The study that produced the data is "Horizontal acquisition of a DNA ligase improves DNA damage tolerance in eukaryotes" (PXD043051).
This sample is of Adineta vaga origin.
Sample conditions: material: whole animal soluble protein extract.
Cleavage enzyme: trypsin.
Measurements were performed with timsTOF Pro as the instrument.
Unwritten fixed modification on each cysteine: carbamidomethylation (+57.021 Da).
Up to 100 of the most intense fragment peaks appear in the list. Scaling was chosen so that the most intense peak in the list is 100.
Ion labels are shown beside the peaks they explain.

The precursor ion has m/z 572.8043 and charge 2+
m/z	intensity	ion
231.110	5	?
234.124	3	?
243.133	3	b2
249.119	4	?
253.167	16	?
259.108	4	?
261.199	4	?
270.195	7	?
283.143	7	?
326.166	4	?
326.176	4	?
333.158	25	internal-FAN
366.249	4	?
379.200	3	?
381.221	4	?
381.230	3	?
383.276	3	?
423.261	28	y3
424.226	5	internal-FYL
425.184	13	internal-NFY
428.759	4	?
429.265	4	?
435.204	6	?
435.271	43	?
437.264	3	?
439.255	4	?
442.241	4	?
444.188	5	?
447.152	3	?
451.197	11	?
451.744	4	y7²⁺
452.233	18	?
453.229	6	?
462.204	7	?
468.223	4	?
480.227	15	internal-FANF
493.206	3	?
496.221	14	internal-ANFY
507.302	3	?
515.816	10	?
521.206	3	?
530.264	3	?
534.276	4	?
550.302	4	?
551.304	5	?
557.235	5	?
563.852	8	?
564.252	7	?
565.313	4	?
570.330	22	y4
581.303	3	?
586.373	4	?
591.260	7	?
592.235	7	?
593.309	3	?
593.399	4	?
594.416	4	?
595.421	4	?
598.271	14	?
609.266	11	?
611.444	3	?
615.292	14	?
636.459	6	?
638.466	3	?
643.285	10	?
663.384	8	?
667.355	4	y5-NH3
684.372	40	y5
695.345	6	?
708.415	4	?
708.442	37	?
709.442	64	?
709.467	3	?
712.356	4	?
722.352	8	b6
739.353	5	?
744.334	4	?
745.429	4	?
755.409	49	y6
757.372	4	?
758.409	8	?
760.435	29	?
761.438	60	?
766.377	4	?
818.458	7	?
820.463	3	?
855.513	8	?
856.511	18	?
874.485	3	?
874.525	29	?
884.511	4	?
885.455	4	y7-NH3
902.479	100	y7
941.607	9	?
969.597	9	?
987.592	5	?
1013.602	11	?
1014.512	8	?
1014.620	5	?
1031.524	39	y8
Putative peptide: IEFANFYLK
Posterior probability: 99%
Modified residues: none
Elemental formula: C57H81N11O14
Calculated mass: 1143.5964 Da
Precursor error: -2.1 ppm
Cleavages seen: 6 of 8
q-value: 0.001
Order not shown by the fragments: Y7-K9
Another precursor seems to contribute: LRLPLDFIR (2+, m/z 571.86): b2 270.195, b3 383.276, y3 435.271, y4 550.302, y5 663.384, b6 708.442, y6 760.435, b7 855.513